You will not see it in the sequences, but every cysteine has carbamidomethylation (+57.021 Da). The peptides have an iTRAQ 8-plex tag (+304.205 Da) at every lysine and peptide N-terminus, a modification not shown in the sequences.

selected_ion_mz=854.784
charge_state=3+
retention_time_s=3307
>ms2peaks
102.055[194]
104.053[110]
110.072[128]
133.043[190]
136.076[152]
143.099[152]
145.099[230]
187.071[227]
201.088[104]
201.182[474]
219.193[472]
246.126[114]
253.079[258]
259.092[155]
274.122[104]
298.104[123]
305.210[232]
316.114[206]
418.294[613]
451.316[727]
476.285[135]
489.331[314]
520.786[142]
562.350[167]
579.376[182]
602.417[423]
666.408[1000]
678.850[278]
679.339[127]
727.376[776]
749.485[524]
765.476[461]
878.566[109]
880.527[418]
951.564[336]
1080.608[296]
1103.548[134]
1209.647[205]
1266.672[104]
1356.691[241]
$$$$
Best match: IALFMAEEGEECLVSQK, very strong
PTMs: only the fixed ones
Chemical formula: C98[13C]14H184N26[15N]2O35S2
Monoisotopic mass: 2561.3331 Da
Protein match: Putative 27 kDa hemolymph protein-like (C7M84_002820, A0A3R7SWE2)
Protein positions: 154-170
Taxon: Penaeus vannamei
Precursor neutral mass: 2561.330 Da
Peaks accounted for: 666.408 is y3; 451.316 is y1; 418.294 is b1; 749.485 is b4; 765.476 is y4; 602.417 is b3; 880.527 is b5; 951.564 is b6; 489.331 is b2; 1080.608 is b7; 305.210 is intact tag; 187.071 is internal EG; 316.114 is internal EEG; 1209.647 is b8; 102.055 is immonium E; 133.043 is immonium C(cam); 579.376 is y2; 562.350 is y2-NH3; 259.092 is internal EE; 298.104 is internal EEG-H2O; 246.126 is internal CL-CO; 104.053 is immonium M; 878.566 is y5; 201.088 is internal AE; 1266.672 is b9; 274.122 is internal CL

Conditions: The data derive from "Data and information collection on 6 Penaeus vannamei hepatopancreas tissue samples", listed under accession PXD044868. Species sampled: Penaeus vannamei. The sample: material: hepatopancreas; treatment: white spot syndrome virus infection; time: 12 h post infection. Protease used: trypsin. The peptides were measured on Q Exactive HF.